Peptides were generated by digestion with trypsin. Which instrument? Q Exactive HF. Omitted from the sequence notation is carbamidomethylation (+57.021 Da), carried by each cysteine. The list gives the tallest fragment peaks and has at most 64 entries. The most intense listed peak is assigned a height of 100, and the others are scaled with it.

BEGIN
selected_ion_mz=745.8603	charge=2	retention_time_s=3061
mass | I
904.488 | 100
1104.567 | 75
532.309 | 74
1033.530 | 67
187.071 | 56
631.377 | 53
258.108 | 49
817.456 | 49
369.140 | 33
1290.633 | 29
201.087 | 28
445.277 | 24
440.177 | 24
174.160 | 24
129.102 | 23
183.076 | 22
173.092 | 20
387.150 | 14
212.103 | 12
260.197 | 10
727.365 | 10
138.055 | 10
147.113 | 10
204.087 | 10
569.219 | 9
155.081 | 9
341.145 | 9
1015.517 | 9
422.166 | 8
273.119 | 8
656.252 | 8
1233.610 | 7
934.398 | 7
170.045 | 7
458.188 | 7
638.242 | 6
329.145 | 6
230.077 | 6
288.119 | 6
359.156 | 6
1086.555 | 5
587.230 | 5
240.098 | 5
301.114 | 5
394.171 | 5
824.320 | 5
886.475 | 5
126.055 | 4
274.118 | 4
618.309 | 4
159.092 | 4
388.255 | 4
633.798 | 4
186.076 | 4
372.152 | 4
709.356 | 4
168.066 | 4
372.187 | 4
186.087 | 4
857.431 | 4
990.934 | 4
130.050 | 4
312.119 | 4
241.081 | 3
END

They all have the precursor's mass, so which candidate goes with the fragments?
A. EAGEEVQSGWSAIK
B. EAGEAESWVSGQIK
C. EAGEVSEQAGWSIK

The answer is B. Looking at matched b and y ions, we get 8 for A, 17 for B and 8 for C.

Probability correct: 99%
Peak assignments:
129.102: y1-H2O
147.113: y1
159.092: imm. W
173.092: a2
183.076: b2-H2O
186.087: GQ internal
187.071: GE internal
201.087: b2
240.098: b3-H2O
258.108: b3
260.197: y2
273.119: SGQ internal
274.118: SW internal
288.119: AES internal
329.145: AGEA internal
359.156: a4
369.140: b4-H2O
372.187: VSGQ internal
387.150: b4
388.255: y3
440.177: b5-H2O
445.277: y4
458.188: b5
532.309: y5
569.219: b6-H2O
587.230: b6
631.377: y6
656.252: b7-H2O
817.456: y7
886.475: y8-H2O
904.488: y8
1015.517: y9-H2O
1033.530: y9
1086.555: y10-H2O
1104.567: y10
1233.610: y11
1290.633: y12